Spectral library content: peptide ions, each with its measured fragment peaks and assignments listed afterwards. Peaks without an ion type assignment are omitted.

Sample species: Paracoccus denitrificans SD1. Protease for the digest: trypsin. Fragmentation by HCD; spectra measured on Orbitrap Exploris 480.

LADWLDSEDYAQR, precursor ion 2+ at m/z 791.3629
(1468.6233, 0.065) <y12>
(1397.5952, 0.161) <y11>
(1282.5715, 0.147) <y10>
(1096.4884, 0.633) <y9>
(983.4050, 1.000) <y8>
(868.3798, 0.458) <y7>
(781.3420, 0.115) <y6>
(652.3038, 0.149) <y5>
(599.3132, 0.072) <b5>
(537.2784, 0.172) <y4>
(486.2328, 0.161) <b4>
(458.2400, 0.222) <a4>
(374.2108, 0.075) <y3>
(373.1473, 0.105) <int(ADW)>
(302.1127, 0.264) <int(DW)>
(300.1536, 0.371) <b3>
(274.1184, 0.226) <int(DW-CO)>
(229.1168, 0.086) <int(LD)>
(201.1234, 0.059) <int(LD-CO)>
(185.1284, 0.234) <b2>
(175.1190, 0.319) <y1>
(159.0915, 0.337) <immonium W>
(157.1334, 0.219) <a2>
Estimated confidence: secure, 99%